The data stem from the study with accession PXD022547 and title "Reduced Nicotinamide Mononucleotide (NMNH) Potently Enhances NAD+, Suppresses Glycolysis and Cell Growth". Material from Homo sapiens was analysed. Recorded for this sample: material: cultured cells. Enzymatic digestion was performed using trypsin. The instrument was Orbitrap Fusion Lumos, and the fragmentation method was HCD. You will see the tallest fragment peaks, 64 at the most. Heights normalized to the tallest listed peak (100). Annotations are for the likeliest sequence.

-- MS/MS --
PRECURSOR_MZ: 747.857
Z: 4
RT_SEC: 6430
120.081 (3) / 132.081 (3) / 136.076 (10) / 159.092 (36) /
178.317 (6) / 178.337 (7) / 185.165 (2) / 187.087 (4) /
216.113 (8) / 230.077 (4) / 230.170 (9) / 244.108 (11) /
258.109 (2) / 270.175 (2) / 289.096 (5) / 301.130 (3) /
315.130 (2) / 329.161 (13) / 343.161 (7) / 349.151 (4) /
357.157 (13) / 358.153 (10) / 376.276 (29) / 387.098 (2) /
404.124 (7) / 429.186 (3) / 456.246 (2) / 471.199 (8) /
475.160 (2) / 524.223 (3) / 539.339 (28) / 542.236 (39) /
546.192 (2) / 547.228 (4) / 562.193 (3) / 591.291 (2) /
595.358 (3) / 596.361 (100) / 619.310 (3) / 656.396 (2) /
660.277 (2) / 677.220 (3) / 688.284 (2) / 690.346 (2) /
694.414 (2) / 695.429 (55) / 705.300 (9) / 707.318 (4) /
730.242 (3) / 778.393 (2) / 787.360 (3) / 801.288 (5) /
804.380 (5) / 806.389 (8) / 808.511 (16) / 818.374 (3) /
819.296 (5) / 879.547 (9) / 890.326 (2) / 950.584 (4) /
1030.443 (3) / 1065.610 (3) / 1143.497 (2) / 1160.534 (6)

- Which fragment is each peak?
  {"376.28": "y1 +K[+229.1629]", "539.34": "y2 +Y", "270.18": "y2++", "596.36": "y3 +G", "695.43": "y4 +V", "808.51": "y5 +I", "879.55": "y6 +A", "950.58": "y7 +A", "1065.61": "y8 +D", "357.16": "b3 +[+42.0106]-AGW", "471.20": "b4 +N", "542.24": "b5 +A", "705.30": "b6 +Y", "818.37": "b7 +I", "1160.53": "b10 +DNL", "524.22": "b5-H2O", "688.28": "b6-NH3", "1143.50": "b10-NH3", "329.16": "a3", "216.11": "int. GW-CO", "230.08": "int. DN", "244.11": "int. GW", "258.11": "int. DAA", "289.10": "int. C[+57.0215]Q", "301.13": "int. WN", "315.13": "int. QDA", "343.16": "int. IDN", "349.15": "int. NAY", "358.15": "int. GWN", "404.12": "int. C[+57.0215]QD", "429.19": "int. GWNA", "456.25": "int. IDNL", "475.16": "int. C[+57.0215]QDA", "136.08": "imm. Y", "159.09": "imm. W", "230.17": "tag ion"}

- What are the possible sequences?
  [+42.0106]-AGWNAYIDNLMADGTC[+57.0215]QDAAIVGYK[+229.1629]
How sure: confident

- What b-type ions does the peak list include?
  b3, b4, b5, b6, b7 and b10.

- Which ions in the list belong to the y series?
  y1, y2, y3, y4, y5, y6, y7 and y8.

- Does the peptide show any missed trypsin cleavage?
  Missed cleavages: none.

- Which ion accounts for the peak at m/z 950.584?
  The peak at m/z 950.584 is assigned to y7, which represents the last 7 residues (AAIVGYK), charge 1+.